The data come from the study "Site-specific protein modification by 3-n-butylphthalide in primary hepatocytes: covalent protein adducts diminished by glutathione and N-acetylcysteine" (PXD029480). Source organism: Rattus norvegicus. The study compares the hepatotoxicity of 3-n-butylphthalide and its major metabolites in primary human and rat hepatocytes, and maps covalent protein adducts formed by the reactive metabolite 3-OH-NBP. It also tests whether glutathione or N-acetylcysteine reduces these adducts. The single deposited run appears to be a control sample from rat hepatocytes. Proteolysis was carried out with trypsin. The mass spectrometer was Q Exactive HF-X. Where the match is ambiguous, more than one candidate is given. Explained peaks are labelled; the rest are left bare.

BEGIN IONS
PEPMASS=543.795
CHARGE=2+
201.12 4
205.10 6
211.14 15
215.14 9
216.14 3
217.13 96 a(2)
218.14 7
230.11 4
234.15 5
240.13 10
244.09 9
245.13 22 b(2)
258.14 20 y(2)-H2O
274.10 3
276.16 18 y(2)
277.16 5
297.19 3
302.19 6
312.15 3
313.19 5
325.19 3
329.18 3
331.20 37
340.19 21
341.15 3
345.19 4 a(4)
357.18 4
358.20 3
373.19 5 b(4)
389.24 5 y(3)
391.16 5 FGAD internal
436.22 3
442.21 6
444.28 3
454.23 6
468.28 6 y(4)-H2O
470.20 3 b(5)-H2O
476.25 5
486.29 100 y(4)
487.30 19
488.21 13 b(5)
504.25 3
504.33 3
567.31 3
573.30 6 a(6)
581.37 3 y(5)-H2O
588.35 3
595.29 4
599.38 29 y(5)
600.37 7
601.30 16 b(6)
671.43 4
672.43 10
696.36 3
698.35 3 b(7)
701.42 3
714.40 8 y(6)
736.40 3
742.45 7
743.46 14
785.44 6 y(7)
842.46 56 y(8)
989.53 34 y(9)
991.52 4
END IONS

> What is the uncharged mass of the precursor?
1085.575 Da, obtained as 2 × (m/z − 1.00728).

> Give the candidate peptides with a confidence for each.
PFGADLPLEK
Confidence: 99%

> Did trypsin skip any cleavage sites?
No, none.

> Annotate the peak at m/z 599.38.
The peak at m/z 599.38 comes from y(5), that is, the last 5 residues (LPLEK), charge 1+.

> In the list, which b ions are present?
b2, b4, b5, b6 and b7.